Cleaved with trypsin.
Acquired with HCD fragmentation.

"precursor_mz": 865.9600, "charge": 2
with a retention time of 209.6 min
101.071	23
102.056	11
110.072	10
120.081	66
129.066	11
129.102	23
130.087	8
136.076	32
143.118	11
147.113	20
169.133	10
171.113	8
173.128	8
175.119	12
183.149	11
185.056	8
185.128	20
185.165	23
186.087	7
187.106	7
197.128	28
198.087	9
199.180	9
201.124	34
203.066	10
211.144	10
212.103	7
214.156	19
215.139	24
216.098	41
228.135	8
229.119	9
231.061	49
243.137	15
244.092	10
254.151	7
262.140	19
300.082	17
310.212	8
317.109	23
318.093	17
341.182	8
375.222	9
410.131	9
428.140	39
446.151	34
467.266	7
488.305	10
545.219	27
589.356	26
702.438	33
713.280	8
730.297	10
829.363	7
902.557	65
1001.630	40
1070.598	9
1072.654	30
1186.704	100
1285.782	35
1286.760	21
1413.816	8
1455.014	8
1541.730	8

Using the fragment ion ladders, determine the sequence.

Neutral mass 1729.905 Da (precursor m/z 865.9600, 2+).

Take water plus a proton (19.018) as the start and read the y series from the C-terminus:
y1 147.113: +128.095 = K
y2 262.140: +115.027 = D
y3 375.222: +113.082 = L/I
y4 488.305: +113.083 = L/I
y5 589.356: +101.051 = T
y6 702.438: +113.082 = L/I
y8 902.557: +200.119 = a gap that could be L/I + S, or T + V
y9 1001.630: +99.073 = V
y10 1072.654: +71.024 = A
y11 1186.704: +114.050 = N
y12 1285.782: +99.078 = V
Difference between MH+ and the last y ion: 445.13 = an unresolved gap

The b ladder begins at 1.007 (a proton) and is read from the N-terminus:
b2 231.061: +230.054 = possibly D + D
b3 318.093: +87.032 = S
b4 446.151: +128.058 = Q
b5 545.219: +99.068 = V
b7 730.297: +185.078 = a gap that could be A + N, or G + Q
b8 829.363: +99.066 = V

Partial sequence: [230.054]SQVNAV[200.119]LTLLDK. I and L are not distinguished.

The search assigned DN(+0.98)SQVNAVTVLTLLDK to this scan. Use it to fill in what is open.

DN(+0.98) accounts for the 230.054 gap (calc. 230.054).
TV accounts for the 200.119 gap (calc. 200.116).
Its calculated mass is 1729.910 Da, and the precursor gives 1729.905.

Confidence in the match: high
Assignments:
* 101.071 = imm. Q
* 129.102 = y1-H2O
* 130.087 = y1-NH3
* 143.118 = internal-AV-CO
* 147.113 = y1
* 171.113 = internal-AV
* 173.128 = internal-VT-CO
* 186.087 = internal-NA
* 197.128 = internal-LT-H2O
* 198.087 = internal-SQ-H2O
* 201.124 = internal-VT
* 203.066 = a2
* 215.139 = internal-LT
* 216.098 = internal-SQ
* 228.135 = internal-QV
* 229.119 = internal-LD
* 231.061 = b2
* 262.140 = y2
* 300.082 = b3-H2O
* 318.093 = b3
* 375.222 = y3
* 428.140 = b4-H2O
* 446.151 = b4
* 488.305 = y4
* 545.219 = b5
* 589.356 = y5
* 702.438 = y6
* 713.280 = b7-NH3
* 730.297 = b7
* 829.363 = b8
* 902.557 = y8
* 1001.630 = y9
* 1072.654 = y10
* 1186.704 = y11
* 1285.782 = y12
* 1413.816 = y13